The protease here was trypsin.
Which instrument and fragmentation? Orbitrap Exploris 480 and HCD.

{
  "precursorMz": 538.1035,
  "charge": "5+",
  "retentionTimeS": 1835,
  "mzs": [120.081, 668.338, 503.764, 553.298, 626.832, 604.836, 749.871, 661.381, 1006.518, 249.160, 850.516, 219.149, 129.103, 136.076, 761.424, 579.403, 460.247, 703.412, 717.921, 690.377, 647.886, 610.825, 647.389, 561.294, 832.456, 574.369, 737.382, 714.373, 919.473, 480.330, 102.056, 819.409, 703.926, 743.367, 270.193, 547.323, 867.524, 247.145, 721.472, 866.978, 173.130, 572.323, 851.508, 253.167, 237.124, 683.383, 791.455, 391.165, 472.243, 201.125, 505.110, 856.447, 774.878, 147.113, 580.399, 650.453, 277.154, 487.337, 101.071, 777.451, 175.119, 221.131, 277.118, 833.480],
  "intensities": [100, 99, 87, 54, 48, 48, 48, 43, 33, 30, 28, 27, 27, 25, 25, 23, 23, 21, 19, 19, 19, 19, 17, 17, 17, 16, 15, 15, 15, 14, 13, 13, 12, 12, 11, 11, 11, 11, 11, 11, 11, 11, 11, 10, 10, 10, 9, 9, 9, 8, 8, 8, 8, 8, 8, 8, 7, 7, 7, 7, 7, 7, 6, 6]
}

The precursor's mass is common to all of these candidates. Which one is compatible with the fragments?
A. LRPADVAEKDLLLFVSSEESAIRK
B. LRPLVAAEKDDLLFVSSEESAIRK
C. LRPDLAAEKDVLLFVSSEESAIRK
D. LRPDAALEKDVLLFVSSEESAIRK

Answer: B
In terms of matched b and y ions, the counts are 18 for A, 20 for B, 17 for C and 18 for D.

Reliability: 99%
Peak assignments: 147.11 -> y1, 487.34 -> y4, 574.37 -> y5, 703.41 -> y6, 832.46 -> y7, 460.25 -> y8²⁺, 1006.52 -> y9, 503.76 -> y9²⁺, 553.30 -> y10²⁺, 626.83 -> y11²⁺, 270.19 -> b2, 480.33 -> b4, 579.40 -> b5, 721.47 -> b7, 850.52 -> b8, 547.32 -> b10²⁺, 604.84 -> b11²⁺, 661.38 -> b12²⁺, 717.92 -> b13²⁺, 791.46 -> b14²⁺, 129.10 -> y1-H2O, 253.17 -> b2-NH3, 175.12 -> b3-H2O²⁺, 219.15 -> int FV-CO, 247.15 -> int FV, 472.24 -> int KDDL, 102.06 -> imm. E, 120.08 -> imm. F